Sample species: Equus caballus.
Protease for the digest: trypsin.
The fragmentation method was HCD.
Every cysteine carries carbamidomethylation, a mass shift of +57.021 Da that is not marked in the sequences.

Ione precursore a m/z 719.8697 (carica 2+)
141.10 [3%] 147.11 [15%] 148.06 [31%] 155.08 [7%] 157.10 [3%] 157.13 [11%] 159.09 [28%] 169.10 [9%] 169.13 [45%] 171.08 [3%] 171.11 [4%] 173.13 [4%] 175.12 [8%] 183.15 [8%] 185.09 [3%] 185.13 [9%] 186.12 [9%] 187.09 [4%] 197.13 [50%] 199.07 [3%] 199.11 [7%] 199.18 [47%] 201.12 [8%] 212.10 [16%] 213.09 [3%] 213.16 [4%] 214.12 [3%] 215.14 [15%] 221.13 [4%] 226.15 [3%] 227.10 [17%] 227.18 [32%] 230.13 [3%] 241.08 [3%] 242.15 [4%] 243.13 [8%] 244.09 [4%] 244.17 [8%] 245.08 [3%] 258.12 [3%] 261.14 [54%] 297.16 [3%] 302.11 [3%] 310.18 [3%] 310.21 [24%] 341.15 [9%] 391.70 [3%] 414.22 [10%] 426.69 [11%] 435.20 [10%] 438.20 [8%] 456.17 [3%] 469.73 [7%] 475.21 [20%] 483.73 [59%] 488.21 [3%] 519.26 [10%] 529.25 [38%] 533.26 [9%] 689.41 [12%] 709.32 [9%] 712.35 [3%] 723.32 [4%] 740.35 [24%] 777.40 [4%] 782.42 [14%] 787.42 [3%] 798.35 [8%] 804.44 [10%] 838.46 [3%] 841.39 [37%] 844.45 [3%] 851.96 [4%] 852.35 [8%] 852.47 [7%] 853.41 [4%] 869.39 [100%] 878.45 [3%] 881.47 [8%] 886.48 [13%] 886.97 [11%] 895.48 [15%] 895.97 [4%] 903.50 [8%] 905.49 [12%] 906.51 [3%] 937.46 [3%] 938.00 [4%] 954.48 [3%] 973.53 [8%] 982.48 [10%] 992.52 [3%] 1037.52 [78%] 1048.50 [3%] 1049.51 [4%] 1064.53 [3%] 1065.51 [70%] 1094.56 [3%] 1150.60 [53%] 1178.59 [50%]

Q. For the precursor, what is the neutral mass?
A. The expression (m/z − 1.00728) × 2 evaluates to 1437.725 Da.

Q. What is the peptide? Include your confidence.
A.
1. AWRDPNEPVLLE (99%)

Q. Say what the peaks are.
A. b7 (869.39), a9 (1037.52), b9 (1065.51), b8++ (483.73), y2 (261.14), a10 (1150.60), b10 (1178.59), b4 (529.25), a7 (841.39), y1 (148.06), Imm-W (159.09), int PVL (310.21), b6 (740.35), b8-NH3++ (475.21), b7-NH3++ (426.69), b7++ (435.20), b3 (414.22), int PNE (341.15), b9++ (533.26), int PNEP (438.20), y2-H2O (243.13), b6-NH3 (723.32), a2 (230.13), a6 (712.35), b2 (258.12), int DPNE (456.17)

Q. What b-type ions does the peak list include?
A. b2, b3, b4, b6, b7, b8, b9 and b10.